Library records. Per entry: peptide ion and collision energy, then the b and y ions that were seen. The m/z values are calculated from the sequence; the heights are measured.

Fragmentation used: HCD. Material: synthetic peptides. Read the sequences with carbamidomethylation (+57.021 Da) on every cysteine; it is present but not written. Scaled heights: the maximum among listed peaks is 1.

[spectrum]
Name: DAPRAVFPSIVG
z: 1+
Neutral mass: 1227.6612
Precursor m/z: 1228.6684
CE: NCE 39
| Product m/z | Relative | annotation |
| :--- | :--- | :--- |
| 175.108 | 0.05 | y2+ |
| 284.124 | 0.02 | b3+ |
| 440.225 | 0.29 | b4+ |
| 472.277 | 0.13 | y5+ |
| 511.262 | 0.09 | b5+ |
| 610.331 | 0.06 | b6+ |
| 619.345 | 0.10 | y6+ |
| 757.399 | 0.06 | b7+ |
| 941.484 | 0.04 | b9+ |
| 1042.604 | 0.13 | y10+ |
| 1113.641 | 1.00 | y11+ |

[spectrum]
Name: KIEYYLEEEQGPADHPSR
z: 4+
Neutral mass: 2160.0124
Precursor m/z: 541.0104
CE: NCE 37
| Product m/z | Relative | annotation |
| :--- | :--- | :--- |
| 175.119 | 0.16 | y1+ |
| 180.106 | 0.01 | y3++ |
| 242.186 | 0.03 | b2+ |
| 248.635 | 0.10 | y4++ |
| 260.465 | 0.03 | y7+++ |
| 262.151 | 0.08 | y2+ |
| 306.148 | 0.07 | y5++ |
| 341.667 | 0.07 | y6++ |
| 359.204 | 1.00 | y3+ |
| 371.229 | 0.09 | b3+ |
| 390.193 | 0.38 | y7++ |
| 418.704 | 0.58 | y8++ |
| 451.201 | 0.08 | y12+++ |
| 482.733 | 0.04 | y9++ |
| 496.263 | 0.95 | y4+ |
| 534.292 | 0.22 | b4+ |
| 547.255 | 0.04 | y10++ |
| 611.290 | 0.21 | y5+ |
| 611.776 | 0.04 | y11++ |
| 676.297 | 0.03 | y12++ |
| 682.327 | 0.17 | y6+ |
| 697.356 | 0.43 | b5+ |
| 779.379 | 0.22 | y7+ |
| 810.440 | 0.18 | b6+ |
| 836.401 | 0.32 | y8+ |
| 939.482 | 0.07 | b7+ |
| 964.460 | 0.04 | y9+ |
| 1068.525 | 0.03 | b8+ |
| 1093.502 | 0.01 | y10+ |

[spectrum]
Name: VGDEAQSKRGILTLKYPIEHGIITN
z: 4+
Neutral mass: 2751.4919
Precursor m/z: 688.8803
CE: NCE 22
| Product m/z | Relative | annotation |
| :--- | :--- | :--- |
| 133.061 | 0.46 | y1+ |
| 234.108 | 0.54 | y2+ |
| 347.193 | 0.08 | y3+ |
| 587.328 | 0.15 | b16+++ |
| 765.081 | 0.08 | b21+++ |
| 798.957 | 0.15 | b15++ |
| 802.776 | 0.54 | b22+++ |
| 840.471 | 1.00 | b23+++ |
| 874.153 | 0.54 | b24+++ |
| 880.489 | 0.15 | b16++ |

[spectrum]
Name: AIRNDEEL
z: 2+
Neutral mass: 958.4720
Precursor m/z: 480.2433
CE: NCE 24
| Product m/z | Relative | annotation |
| :--- | :--- | :--- |
| 132.102 | 0.41 | y1+ |
| 185.128 | 0.04 | b2+ |
| 261.145 | 0.06 | y2+ |
| 285.653 | 0.01 | b5++ |
| 341.230 | 0.02 | b3+ |
| 350.175 | 0.11 | b6++ |
| 414.696 | 0.28 | b7++ |
| 455.272 | 0.01 | b4+ |
| 570.299 | 0.09 | b5+ |
| 699.342 | 0.54 | b6+ |
| 775.358 | 0.11 | y6+ |
| 828.385 | 1.00 | b7+ |

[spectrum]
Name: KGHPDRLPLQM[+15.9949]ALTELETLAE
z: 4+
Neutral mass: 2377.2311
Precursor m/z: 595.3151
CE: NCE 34
| Product m/z | Relative | annotation |
| :--- | :--- | :--- |
| 148.060 | 0.92 | y1+ |
| 219.098 | 0.64 | y2+ |
| 323.183 | 0.09 | b3+ |
| 332.182 | 0.02 | y3+ |
| 381.552 | 0.11 | b10+++ |
| 430.564 | 0.26 | b11+++ |
| 433.229 | 0.02 | y4+ |
| 454.243 | 0.11 | b12+++ |
| 507.796 | 0.05 | b9++ |
| 525.621 | 0.11 | b14+++ |
| 535.262 | 0.03 | b5+ |
| 568.635 | 0.08 | b15+++ |
| 571.825 | 0.14 | b10++ |
| 606.329 | 0.04 | b16+++ |
| 645.343 | 0.19 | b11++ |
| 680.861 | 0.47 | b12++ |
| 683.026 | 0.14 | b18+++ |
| 737.403 | 0.38 | b13++ |
| 787.927 | 0.23 | b14++ |
| 804.448 | 0.03 | b7+ |
| 852.448 | 1.00 | b15++ |
| 908.991 | 0.41 | b16++ |
| 973.512 | 0.21 | b17++ |
| 1024.036 | 0.09 | b18++ |